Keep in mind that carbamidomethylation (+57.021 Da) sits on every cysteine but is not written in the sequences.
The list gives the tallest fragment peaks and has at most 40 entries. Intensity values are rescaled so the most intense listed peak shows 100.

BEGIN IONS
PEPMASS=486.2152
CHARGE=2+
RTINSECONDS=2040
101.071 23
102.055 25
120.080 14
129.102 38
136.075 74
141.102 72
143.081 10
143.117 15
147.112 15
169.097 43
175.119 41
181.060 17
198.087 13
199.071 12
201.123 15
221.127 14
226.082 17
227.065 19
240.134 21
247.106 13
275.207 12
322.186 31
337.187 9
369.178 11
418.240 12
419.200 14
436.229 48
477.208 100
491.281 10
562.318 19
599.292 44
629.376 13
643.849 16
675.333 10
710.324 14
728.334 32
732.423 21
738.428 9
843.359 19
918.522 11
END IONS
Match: QDEYNFR
Confidence: very high
Alternatives: none
Mods: none; Formula: C42H58N12O15; Protein: EF-hand domain-containing protein (AXG93_4620s1440, A0A176VWZ9); Stretches of unproven order: none
Ion assignments:
- y1, 175.119
- y2, 322.186
- y3, 436.229
- y4, 599.292
- y5, 728.334
- y6, 843.359
- y3-NH3, 419.200
- y5-H2O, 710.324
- b2-H2O, 226.082
- b2-NH3, 227.065
- a1, 101.071
- prec-H2O^2+, 477.208
- imm. E, 102.055
- imm. F, 120.080
- imm. Y, 136.075
Further peaks fit a co-eluting peptide: APPAAESVGIASEKK (3+), giving y1 147.112, b2 169.097, y2 275.207, b4 337.187, y4 491.281, y5 562.318, y7 732.423, y9 918.522

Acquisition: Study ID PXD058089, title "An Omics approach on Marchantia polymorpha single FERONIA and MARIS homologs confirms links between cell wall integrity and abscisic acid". Sample species: Marchantia polymorpha. Sample conditions: run type: fraction series; material: thallus with rhizoids; pooled conditions: Tak-1, Tak-2, Mpfer-1, Mpmri-1; extract: strong cation exchange fractionation; fraction: SCX fraction 6. Cleavage enzyme: trypsin. Data were collected with HCD fragmentation on Q Exactive Plus.